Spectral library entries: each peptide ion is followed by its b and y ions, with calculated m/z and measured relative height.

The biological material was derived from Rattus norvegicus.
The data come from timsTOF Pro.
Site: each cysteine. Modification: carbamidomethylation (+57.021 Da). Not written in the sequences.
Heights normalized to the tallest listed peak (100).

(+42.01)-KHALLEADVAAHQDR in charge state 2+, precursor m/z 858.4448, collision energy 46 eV
290.146 55 y2
308.172 76 b2
379.209 89 b3
418.204 37 y3
492.293 74 b4
555.263 41 y4
605.377 100 b5
626.300 32 y5
697.338 62 y6
734.420 31 b6
796.406 99 y7
805.457 37 b7
911.433 39 y8
920.484 35 b8
982.470 62 y9
1019.552 41 b9
1090.589 26 b10
1111.513 34 y10
1161.626 46 b11
1224.597 6 y11
1298.685 22 b12
1337.681 11 y12
1408.718 26 y13

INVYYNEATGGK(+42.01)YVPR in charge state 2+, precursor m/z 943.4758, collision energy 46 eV
228.134 51 b2
272.172 100 y2
327.203 74 b3
371.240 13 y3
490.266 64 b4
534.303 28 y4
653.329 41 b5
704.409 60 y5
761.430 26 y6
767.372 25 b6
818.452 72 y7
896.415 42 b7
919.500 39 y8
967.452 13 b8
990.537 75 y9
1068.500 39 b9
1119.579 40 y10
1125.521 27 b10
1233.622 51 y11
1396.686 33 y12
1515.711 46 b13
1559.749 7 y13

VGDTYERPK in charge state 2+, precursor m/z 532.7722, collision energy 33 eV
244.166 15 y2
272.124 29 b3
373.172 22 b4
400.267 30 y3
529.309 55 y4
665.278 5 b6
692.373 71 y5
793.420 63 y6
821.379 24 b7
908.447 25 y7
965.469 100 y8

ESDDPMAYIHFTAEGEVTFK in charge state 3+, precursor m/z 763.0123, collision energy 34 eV
217.082 56 b2
294.181 17 y2
395.229 63 y3
447.136 63 b4
494.297 41 y4
633.312 100 y11++
680.361 67 y6
689.854 87 y12++
771.385 76 y13++
806.904 83 y14++
809.404 33 y7
872.424 60 y15++
880.441 36 y8
920.951 67 y16++
978.464 76 y17++
981.489 70 y9
1035.978 74 y18++
1128.557 48 y10

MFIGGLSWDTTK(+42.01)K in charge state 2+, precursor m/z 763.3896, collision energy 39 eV
279.116 36 b2
317.218 51 y2
392.200 100 b3
418.266 76 y3
506.243 42 b5
519.314 46 y4
619.327 50 b6
634.341 66 y5
706.359 27 b7
820.420 85 y6
907.452 97 y7
1020.536 9 y8
1077.557 57 y9
1134.579 80 y10
1247.663 71 y11
1379.666 9 b12
1394.731 22 y12

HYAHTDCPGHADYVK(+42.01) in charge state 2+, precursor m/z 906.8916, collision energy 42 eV
288.192 30 y2
301.130 28 b2
451.255 100 y3
509.226 30 b4
566.282 45 y4
637.319 71 y5
725.300 35 b6
774.378 27 y6
831.400 31 y7
885.331 43 b7
928.452 30 y8
1039.405 23 b9
1088.483 38 y9
1203.510 25 y10
1304.558 36 y11
1362.528 19 b12
1441.616 56 y12